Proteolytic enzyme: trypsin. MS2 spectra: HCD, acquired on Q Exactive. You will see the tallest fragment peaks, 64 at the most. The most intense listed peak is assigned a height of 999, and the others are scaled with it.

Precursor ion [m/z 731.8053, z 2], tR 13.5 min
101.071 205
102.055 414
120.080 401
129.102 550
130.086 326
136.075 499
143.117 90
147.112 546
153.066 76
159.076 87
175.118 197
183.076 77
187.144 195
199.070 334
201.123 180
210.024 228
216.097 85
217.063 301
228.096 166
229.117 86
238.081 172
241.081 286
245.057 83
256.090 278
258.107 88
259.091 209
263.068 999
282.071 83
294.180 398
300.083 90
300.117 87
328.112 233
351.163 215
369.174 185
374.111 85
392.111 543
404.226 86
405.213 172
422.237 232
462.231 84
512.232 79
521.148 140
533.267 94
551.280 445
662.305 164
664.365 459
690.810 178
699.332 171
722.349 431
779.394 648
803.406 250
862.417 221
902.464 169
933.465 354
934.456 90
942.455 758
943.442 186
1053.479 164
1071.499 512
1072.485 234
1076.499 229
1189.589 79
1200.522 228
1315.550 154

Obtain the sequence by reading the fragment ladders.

Precursor record: m/z 731.8053 | charge 2+ | neutral mass 1461.596 Da.

y ions, from the C-terminus, starting at water plus a proton (19.018):
y1 147.112: +128.094 = K
y2 294.180: +147.068 = F
y3 422.237: +128.057 = Q
y4 551.280: +129.043 = E
y5 664.365: +113.085 = L/I
y6 779.394: +115.029 = D
y7 942.455: +163.061 = Y
y8 1071.499: +129.044 = E
y9 1200.522: +129.023 = E
y10 1315.550: +115.028 = D
How far from the last y ion to MH+? 147.05 = M(+15.99)

Take a proton (1.007) as the start and read the b series from the N-terminus:
b2 263.068: +262.061 = maybe D + M(+15.99); order not shown
b3 392.111: +129.043 = E
b4 521.148: +129.037 = E

M[+15.9949]DEEYDIEQFK is the matched peptide, and its calculated mass is 1461.597 Da. The steps do not tell L from I, so the letters chosen there are not shown by the ladders.

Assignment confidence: 99%
Identified fragments:
mz,ion
147.112,y1
294.180,y2
422.237,y3
551.280,y4
664.365,y5
779.394,y6
942.455,y7
1071.499,y8
1200.522,y9
1315.550,y10
263.068,b2
392.111,b3
521.148,b4
129.102,y1-H2O
130.086,y1-NH3
404.226,y3-H2O
405.213,y3-NH3
533.267,y4-H2O
1053.479,y8-H2O
199.070,b2-CH4SO
245.057,b2-H2O
328.112,b3-CH4SO
201.123,internal DI-CO
229.117,internal DI
241.081,internal EE-H2O
258.107,internal EQ
259.091,internal EE
101.071,imm. Q
102.055,imm. E
120.080,imm. F
136.075,imm. Y